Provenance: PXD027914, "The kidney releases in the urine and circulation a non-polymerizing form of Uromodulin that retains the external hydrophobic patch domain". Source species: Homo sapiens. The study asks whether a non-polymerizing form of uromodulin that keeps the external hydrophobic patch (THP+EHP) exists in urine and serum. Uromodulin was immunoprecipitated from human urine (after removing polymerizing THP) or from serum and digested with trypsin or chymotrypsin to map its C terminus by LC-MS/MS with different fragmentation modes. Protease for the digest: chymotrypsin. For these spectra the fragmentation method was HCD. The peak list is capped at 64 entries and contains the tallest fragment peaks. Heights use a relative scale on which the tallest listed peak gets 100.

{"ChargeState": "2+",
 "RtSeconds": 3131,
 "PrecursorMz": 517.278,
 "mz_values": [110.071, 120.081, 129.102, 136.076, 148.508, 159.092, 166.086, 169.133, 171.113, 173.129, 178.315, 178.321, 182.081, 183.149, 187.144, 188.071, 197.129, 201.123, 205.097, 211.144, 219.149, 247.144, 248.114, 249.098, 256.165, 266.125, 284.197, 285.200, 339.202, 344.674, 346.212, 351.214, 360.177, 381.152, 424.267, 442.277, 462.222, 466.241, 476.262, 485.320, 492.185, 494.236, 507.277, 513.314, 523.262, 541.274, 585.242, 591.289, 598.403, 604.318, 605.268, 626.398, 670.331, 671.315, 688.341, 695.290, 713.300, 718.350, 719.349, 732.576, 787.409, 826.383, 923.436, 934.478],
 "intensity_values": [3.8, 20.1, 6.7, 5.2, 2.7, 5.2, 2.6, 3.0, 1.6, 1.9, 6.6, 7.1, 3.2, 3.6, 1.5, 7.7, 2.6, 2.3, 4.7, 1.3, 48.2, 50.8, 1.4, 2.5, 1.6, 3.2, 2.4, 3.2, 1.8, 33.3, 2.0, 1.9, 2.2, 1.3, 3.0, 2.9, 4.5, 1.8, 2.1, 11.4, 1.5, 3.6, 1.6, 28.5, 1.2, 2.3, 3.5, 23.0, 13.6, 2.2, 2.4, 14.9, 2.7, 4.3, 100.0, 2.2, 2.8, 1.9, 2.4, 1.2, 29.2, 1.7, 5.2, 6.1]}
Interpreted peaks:
mz,ion
166.086,y1 +F
494.236,y4 +RDG
591.289,y5 +P
688.341,y6 +P
344.674,y6++
787.409,y7 +V
934.478,y8 +F
247.144,b2 +VF
346.212,b3 +V
205.097,y2-H2O
670.331,y6-H2O
671.315,y6-NH3
219.149,a2
169.133,int(VP-CO)
197.129,int(VP)
351.214,int(PPR)
466.241,int(PPRD)
523.262,int(PPRDG)
120.081,imm F
Best candidate: VFVPPRDGF, 0.99
Modifications: none
Calculated mass: 1032.5393 Da
Explained intensity: 64%
Backbone bonds with an ion: 6 of 8
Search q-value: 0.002
Neutral mass: 1032.541 Da
Specificity: one end was not made by the enzyme